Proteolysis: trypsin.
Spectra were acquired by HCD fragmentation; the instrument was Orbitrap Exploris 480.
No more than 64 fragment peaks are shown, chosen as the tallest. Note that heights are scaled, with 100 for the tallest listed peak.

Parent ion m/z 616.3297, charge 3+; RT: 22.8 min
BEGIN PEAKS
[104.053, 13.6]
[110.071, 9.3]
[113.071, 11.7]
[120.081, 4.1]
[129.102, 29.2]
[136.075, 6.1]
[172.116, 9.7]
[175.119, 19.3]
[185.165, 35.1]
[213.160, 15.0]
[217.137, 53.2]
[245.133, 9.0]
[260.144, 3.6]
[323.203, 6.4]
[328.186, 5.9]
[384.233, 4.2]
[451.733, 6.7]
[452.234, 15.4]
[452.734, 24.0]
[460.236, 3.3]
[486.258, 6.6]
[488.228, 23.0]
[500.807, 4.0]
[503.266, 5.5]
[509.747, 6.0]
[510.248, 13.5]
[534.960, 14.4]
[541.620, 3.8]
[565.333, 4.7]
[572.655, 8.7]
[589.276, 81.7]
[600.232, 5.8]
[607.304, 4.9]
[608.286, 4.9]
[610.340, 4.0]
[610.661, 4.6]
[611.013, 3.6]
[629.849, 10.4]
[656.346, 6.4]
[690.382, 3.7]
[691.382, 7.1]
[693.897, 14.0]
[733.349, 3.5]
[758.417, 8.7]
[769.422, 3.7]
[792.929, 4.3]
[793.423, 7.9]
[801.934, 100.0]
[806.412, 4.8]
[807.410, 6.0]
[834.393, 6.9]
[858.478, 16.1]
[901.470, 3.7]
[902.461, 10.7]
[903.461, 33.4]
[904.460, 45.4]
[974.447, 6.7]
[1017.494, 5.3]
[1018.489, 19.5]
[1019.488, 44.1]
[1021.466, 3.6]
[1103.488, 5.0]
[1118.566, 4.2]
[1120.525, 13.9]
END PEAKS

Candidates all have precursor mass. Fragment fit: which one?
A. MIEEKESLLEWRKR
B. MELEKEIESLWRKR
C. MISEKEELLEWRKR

C = MISEKEELLEWRKR.

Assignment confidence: 90%
What each peak is:
m/z 175.119: y1
m/z 323.203: y4(2+)
m/z 500.807: y7(2+)
m/z 565.333: y8(2+)
m/z 629.849: y9(2+)
m/z 693.897: y10(2+)
m/z 758.417: y11(2+)
m/z 801.934: y12(2+)
m/z 534.960: y12(3+)
m/z 858.478: y13(2+)
m/z 572.655: y13(3+)
m/z 245.133: b2
m/z 792.929: y12-18(2+)
m/z 793.423: y12-17(2+)
m/z 217.137: a2
m/z 610.661: precursor-17(3+)
m/z 104.053: immonium M